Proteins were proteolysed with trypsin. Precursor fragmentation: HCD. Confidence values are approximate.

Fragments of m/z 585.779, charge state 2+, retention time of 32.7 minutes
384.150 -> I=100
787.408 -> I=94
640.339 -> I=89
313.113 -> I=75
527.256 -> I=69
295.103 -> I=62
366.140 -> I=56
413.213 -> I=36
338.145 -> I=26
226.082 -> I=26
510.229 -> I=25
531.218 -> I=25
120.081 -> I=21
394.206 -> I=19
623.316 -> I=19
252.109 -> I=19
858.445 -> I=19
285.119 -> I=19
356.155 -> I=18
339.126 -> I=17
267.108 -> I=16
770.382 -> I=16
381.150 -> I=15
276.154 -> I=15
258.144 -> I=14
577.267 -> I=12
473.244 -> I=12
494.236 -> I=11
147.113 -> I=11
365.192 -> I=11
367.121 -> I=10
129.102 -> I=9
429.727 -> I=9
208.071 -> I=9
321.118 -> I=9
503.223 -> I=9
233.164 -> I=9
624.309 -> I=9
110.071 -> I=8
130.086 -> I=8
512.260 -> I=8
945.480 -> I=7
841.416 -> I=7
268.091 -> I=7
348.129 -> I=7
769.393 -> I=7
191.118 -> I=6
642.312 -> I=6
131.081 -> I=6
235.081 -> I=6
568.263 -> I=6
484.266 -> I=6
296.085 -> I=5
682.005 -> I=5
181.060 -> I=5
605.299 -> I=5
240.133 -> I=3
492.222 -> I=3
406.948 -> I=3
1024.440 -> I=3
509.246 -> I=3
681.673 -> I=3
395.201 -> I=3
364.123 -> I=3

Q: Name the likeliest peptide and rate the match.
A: [-17.0265]-QNSAFINHEK, probability 99%

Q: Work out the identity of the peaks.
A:
mz,ion
110.071,imm(H)
120.081,imm(F)
129.102,y1-H2O
130.086,y1-NH3
147.113,y1
208.071,b2-H2O
226.082,b2
252.109,int(NH)
258.144,y2-H2O
267.108,int(HE)
276.154,y2
285.119,a3
295.103,b3-H2O
296.085,b3-NH3
313.113,b3
356.155,a4
365.192,int(INH)
366.140,b4-H2O
367.121,b4-NH3
381.150,int(NHE)
384.150,b4
394.206,y6 2+
395.201,y3-H2O
413.213,y3
429.727,y7 2+
473.244,y8 2+
494.236,int(INHE)
503.223,a5
509.246,y4-H2O
510.229,y4-NH3
512.260,int(FINH)
527.256,y4
531.218,b5
577.267,parent-NH3 2+
623.316,y5-NH3
640.339,y5
769.393,y6-H2O
770.382,y6-NH3
787.408,y6
841.416,y7-NH3
858.445,y7
945.480,y8
1024.440,b9

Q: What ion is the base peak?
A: What appears at m/z 384.150 is b4, namely the first 4 residues (QNSA), charge 1+.

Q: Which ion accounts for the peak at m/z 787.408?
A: The m/z 787.408 peak is y6, meaning the last 6 residues (FINHEK), charge 1+.

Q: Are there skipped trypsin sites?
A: It has none.